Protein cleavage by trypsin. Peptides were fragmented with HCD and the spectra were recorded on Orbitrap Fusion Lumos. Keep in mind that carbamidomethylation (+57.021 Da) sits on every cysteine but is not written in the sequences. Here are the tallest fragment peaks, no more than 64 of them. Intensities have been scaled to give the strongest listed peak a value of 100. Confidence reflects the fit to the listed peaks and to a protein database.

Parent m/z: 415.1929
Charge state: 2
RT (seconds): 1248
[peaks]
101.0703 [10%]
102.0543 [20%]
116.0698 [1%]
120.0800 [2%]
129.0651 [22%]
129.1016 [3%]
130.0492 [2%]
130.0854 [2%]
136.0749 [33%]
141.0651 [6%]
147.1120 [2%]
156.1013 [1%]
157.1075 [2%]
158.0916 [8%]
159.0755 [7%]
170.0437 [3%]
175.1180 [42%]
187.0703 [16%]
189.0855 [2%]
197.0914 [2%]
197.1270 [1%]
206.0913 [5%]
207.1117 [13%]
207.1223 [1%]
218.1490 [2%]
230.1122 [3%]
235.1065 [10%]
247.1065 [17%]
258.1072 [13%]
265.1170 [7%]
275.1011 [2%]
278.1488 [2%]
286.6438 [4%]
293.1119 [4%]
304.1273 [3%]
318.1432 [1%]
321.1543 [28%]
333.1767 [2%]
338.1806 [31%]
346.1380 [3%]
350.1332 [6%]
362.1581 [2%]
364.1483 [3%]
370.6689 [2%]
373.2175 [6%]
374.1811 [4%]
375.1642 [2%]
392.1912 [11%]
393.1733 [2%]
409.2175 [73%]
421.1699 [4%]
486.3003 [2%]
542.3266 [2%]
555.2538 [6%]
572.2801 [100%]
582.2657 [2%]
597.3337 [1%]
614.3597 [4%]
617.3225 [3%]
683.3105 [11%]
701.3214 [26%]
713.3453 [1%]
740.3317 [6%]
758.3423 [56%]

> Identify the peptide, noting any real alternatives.
AGQ(deam)YAYR - 99%

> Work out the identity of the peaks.
175.1180 -> y1 | 338.1806 -> y2 | 409.2175 -> y3 | 572.2801 -> y4 | 286.6438 -> y4^2+ | 701.3214 -> y5 | 758.3423 -> y6 | 129.0651 -> b2 | 258.1072 -> b3 | 421.1699 -> b4 | 157.1075 -> y1-H2O | 158.0916 -> y1-NH3 | 321.1543 -> y2-NH3 | 392.1912 -> y3-NH3 | 555.2538 -> y4-NH3 | 101.0703 -> a2 | 230.1122 -> a3 | 393.1733 -> a4 | 159.0755 -> int GQ(deam)-CO | 187.0703 -> int GQ(deam) | 207.1117 -> int YA-CO | 235.1065 -> int YA | 265.1170 -> int Q(deam)Y-CO | 293.1119 -> int Q(deam)Y | 350.1332 -> int GQ(deam)Y | 364.1483 -> int Q(deam)YA | 136.0749 -> immonium Y

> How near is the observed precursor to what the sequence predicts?
Theoretical m/z = 415.1956, thus error = -6.5 ppm.

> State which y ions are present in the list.
y1, y2, y3, y4, y5 and y6.